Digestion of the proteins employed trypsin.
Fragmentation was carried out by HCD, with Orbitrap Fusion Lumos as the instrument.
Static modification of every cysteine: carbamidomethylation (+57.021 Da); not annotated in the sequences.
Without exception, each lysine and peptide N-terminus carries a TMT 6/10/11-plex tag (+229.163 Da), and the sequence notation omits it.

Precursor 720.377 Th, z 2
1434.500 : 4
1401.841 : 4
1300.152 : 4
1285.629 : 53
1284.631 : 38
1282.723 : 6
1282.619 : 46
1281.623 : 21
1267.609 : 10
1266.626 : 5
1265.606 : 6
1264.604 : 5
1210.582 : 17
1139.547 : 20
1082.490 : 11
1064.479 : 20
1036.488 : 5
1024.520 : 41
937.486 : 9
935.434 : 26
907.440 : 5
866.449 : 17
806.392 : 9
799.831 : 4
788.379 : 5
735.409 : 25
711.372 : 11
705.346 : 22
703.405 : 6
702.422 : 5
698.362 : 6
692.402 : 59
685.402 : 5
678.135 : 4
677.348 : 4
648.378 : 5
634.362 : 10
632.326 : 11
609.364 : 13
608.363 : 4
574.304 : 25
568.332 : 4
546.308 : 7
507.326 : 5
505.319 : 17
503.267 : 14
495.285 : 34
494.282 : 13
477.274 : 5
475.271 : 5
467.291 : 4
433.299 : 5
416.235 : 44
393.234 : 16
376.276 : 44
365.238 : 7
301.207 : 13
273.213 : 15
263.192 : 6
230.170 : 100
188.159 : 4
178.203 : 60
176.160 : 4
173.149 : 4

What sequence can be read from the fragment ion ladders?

For precursor m/z 720.377 and charge 2+: neutral mass 1438.739 Da.

y ions read from the C-terminal end; the starting point is water plus a proton (19.018):
y1 376.276: +357.258 = K(+229.16)
y2 505.319: +129.043 = E
y3 634.362: +129.043 = E
y4 735.409: +101.047 = T
y5 866.449: +131.040 = M
y6 937.486: +71.037 = A
y7 1024.520: +87.034 = S
y8 1139.547: +115.027 = D
Gap between the last y ion and the whole peptide (MH+): 300.20 = A with the terminal +229.16

b series | from N-terminus | start H+ (1.007):
b1 301.207: +300.200 = A with the terminal +229.16
b2 416.235: +115.028 = D
b3 503.267: +87.032 = S
b4 574.304: +71.037 = A
b5 705.346: +131.042 = M
b6 806.392: +101.046 = T
b7 935.434: +129.042 = E
b8 1064.479: +129.045 = E
Subtracting water and the last b ion from MH+: 357.26 = K(+229.16)

The sequence assigned to this spectrum is ADSAMTEEK, and its computed mass is 1438.738 Da.

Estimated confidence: very strong
Fragment annotation: 376.276 (y1); 505.319 (y2); 634.362 (y3); 735.409 (y4); 866.449 (y5); 937.486 (y6); 1024.520 (y7); 1139.547 (y8); 301.207 (b1); 416.235 (b2); 503.267 (b3); 574.304 (b4); 705.346 (b5); 806.392 (b6); 935.434 (b7); 1064.479 (b8); 788.379 (b6-H2O); 273.213 (a1); 475.271 (a3); 546.308 (a4); 677.348 (a5); 907.440 (a7); 1036.488 (a8); 711.372 (precursor-H2O^2); 230.170 (intact tag)